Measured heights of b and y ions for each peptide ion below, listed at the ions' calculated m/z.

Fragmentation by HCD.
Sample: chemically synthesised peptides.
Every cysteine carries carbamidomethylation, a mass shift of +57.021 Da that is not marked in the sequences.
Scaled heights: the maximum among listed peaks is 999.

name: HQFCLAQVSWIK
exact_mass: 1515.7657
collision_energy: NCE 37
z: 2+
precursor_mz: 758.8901
peak_list:
  147.113: 999  # y1+
  260.197: 547  # y2+
  266.125: 941  # b2+
  379.176: 138  # b6++
  413.193: 200  # b3+
  446.276: 172  # y3+
  533.308: 499  # y4+
  573.224: 342  # b4+
  632.377: 230  # y5+
  686.308: 456  # b5+
  757.345: 471  # b6+
  760.435: 95  # y6+
  831.472: 126  # y7+
  885.404: 551  # b7+
  984.472: 192  # b8+
  1071.504: 186  # b9+
  1104.587: 90  # y9+
  1251.655: 103  # y10+

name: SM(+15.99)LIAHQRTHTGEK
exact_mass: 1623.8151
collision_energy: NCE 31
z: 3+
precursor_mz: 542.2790
peak_list:
  147.113: 83  # y1+
  235.075: 245  # b2+
  276.155: 21  # y2+
  333.177: 27  # y3+
  348.159: 85  # b3+
  434.225: 28  # y4+
  478.749: 34  # y8++
  547.279: 132  # y9++
  582.797: 413  # y10++
  639.339: 461  # y11++
  695.881: 999  # y12++
  739.862: 50  # b13++
  769.399: 26  # y13++
  956.491: 29  # y8+

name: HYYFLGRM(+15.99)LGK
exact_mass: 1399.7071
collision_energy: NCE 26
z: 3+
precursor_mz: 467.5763
peak_list:
  147.113: 261  # y1+
  204.134: 185  # y2+
  301.130: 725  # b2+
  395.734: 45  # y7++
  464.193: 239  # b3+
  542.755: 140  # b8++
  550.800: 783  # y9++
  599.297: 135  # b9++
  611.261: 444  # b4+
  627.808: 522  # b10++
  632.331: 999  # y10++
  677.376: 228  # y6+
  790.460: 127  # y7+
  937.529: 155  # y8+

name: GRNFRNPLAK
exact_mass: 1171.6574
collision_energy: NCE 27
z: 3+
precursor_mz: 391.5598
peak_list:
  147.113: 225  # y1+
  214.130: 10  # b2+
  214.647: 10  # y4++
  218.150: 102  # y2+
  271.668: 3  # y5++
  316.175: 37  # b5++
  328.173: 14  # b3+
  331.234: 8  # y3+
  373.196: 459  # b6++
  421.723: 96  # b7++
  423.253: 12  # y7++
  428.287: 37  # y4+
  475.241: 9  # b4+
  478.265: 606  # b8++
  480.275: 31  # y8++
  513.783: 999  # b9++
  542.330: 16  # y5+
  631.342: 6  # b5+
  955.522: 5  # b8+

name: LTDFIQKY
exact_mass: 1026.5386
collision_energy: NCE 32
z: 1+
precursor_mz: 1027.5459
peak_list:
  215.139: 172  # b2+
  310.176: 368  # y2+
  330.166: 849  # b3+
  438.235: 210  # y3+
  477.234: 999  # b4+
  551.319: 105  # y4+
  590.318: 287  # b5+
  698.387: 95  # y5+
  718.377: 86  # b6+
  813.414: 41  # y6+

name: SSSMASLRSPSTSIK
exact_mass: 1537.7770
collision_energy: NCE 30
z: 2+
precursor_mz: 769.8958
peak_list:
  147.113: 999  # y1+
  260.197: 472  # y2+
  262.103: 124  # b3+
  347.229: 331  # y3+
  632.361: 116  # y6+
  639.348: 160  # y12++
  640.301: 80  # b13++
  682.864: 456  # y13++
  719.393: 138  # y7+
  820.398: 155  # b8+
  875.495: 99  # y8+
  907.430: 264  # b9+
  1075.611: 393  # y10+
  1091.515: 121  # b11+
  1146.648: 372  # y11+
  1192.563: 286  # b12+
  1279.595: 703  # b13+
  1364.720: 461  # y13+
  1392.679: 636  # b14+